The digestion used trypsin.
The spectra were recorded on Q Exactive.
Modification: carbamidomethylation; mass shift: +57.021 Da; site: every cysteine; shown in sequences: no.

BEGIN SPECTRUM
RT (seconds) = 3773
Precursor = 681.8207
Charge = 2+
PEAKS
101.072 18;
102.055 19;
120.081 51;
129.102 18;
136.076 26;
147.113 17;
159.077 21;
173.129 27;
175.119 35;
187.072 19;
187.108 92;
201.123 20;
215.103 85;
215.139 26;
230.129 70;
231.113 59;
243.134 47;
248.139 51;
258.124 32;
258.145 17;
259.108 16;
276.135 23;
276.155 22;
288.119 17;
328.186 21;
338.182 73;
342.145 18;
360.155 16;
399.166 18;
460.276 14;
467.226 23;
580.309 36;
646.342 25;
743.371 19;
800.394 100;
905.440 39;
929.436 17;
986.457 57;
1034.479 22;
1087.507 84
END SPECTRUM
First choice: QFTGEGYLEYR (99%)
PTMs: none
Calculated monoisotopic mass: 1361.6252 Da
Precursor mass error: +1.2 ppm
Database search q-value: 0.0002
What each peak is: 800.39 y6 | 1087.51 y9 | 338.18 y2 | 986.46 y8 | 248.14 a2 | 120.08 immonium F | 243.13 internal-LE | 580.31 y4 | 175.12 y1 | 258.12 b2-H2O | 136.08 immonium Y | 215.14 internal-LE-CO | 467.23 y3 | 276.14 b2 | 159.08 internal-TG | 187.07 internal-GE | 743.37 y5 | 102.06 immonium E | 101.07 a1 | 288.12 internal-TGE | 929.44 y7 | 259.11 b2-NH3 | 360.16 b3-NH3